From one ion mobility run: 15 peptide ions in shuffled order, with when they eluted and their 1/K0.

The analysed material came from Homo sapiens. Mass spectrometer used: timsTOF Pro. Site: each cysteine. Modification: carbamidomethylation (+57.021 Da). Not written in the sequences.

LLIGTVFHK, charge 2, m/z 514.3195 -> 1/K0 0.892, RT 51.3 min
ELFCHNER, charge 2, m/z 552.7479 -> 1/K0 0.882, RT 19.3 min
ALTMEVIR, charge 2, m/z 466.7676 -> 1/K0 0.828, RT 47.5 min
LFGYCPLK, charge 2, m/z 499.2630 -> 1/K0 0.855, RT 54.7 min
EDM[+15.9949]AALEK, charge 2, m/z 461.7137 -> 1/K0 0.823, RT 15.8 min
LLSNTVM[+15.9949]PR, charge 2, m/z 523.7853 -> 1/K0 0.878, RT 30.7 min
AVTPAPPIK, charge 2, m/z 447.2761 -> 1/K0 0.790, RT 33.5 min
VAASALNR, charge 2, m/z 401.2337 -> 1/K0 0.758, RT 17.9 min
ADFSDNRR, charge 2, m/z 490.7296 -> 1/K0 0.836, RT 3.2 min
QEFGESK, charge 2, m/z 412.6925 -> 1/K0 0.782, RT 7.1 min
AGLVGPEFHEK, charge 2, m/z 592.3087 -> 1/K0 0.940, RT 33.7 min
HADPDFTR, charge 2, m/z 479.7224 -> 1/K0 0.843, RT 16.1 min
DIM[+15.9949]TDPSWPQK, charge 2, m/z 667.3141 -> 1/K0 0.937, RT 44.0 min
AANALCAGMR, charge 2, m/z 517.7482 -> 1/K0 0.840, RT 27.7 min
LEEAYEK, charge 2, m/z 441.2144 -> 1/K0 0.806, RT 18.3 min